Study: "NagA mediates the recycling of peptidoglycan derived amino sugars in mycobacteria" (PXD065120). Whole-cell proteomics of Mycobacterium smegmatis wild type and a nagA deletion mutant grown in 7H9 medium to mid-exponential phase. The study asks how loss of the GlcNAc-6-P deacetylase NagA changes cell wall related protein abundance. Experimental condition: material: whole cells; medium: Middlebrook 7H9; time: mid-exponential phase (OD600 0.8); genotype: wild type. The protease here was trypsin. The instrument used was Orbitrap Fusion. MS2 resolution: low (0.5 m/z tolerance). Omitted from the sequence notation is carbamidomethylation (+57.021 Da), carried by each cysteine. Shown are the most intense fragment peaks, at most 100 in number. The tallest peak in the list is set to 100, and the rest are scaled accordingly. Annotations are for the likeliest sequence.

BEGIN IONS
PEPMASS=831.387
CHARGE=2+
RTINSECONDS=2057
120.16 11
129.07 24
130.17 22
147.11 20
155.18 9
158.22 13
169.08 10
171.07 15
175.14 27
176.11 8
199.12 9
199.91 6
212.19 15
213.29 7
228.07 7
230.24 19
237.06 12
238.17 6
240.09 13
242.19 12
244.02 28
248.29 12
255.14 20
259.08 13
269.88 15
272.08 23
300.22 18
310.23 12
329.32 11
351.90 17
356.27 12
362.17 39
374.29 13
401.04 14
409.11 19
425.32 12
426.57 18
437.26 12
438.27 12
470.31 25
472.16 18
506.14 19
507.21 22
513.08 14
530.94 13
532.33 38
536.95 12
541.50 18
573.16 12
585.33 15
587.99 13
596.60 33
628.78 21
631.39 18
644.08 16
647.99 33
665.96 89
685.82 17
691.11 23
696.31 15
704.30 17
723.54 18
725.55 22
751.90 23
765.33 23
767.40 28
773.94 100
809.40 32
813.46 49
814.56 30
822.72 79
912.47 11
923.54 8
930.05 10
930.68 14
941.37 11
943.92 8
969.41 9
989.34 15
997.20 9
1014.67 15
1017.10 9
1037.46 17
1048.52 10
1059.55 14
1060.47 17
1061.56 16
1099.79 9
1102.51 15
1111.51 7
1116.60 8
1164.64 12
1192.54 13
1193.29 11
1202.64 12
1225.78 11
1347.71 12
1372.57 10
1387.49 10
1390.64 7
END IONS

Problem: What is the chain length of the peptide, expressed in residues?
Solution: 14 residues long.

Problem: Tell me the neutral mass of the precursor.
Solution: 1660.759 Da, where the mass equals 2 times (m/z − 1.00728).

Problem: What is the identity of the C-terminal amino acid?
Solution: The residue is arginine (R).

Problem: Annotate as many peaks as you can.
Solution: y1 = 175.14, y2 = 272.08, y5 = 541.50, y6 = 704.30, y8 = 912.47, y9 = 1059.55, y11^2+ = 665.96, y12^2+ = 723.54, y13^2+ = 773.94, b10 = 1192.54, b10^2+ = 596.60, b12 = 1390.64, y2-NH3 = 255.14, b2-H2O = 199.12, b5-H2O = 585.33, b8-NH3 = 941.37, b12-H2O = 1372.57, y4 or b4-H2O = 470.31, precursor-H2O^2+ = 822.72, imm F = 120.16

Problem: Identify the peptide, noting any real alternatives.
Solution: DTDRDFAHYAPTPR
Confidence in the match: 99%

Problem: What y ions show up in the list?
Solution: y1, y2, y5, y6, y8, y9, y11, y12 and y13.

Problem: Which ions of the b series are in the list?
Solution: b10 and b12.

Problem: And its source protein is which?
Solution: Pirin domain protein (MSMEG_0049, A0QNH9), residues 144 to 157.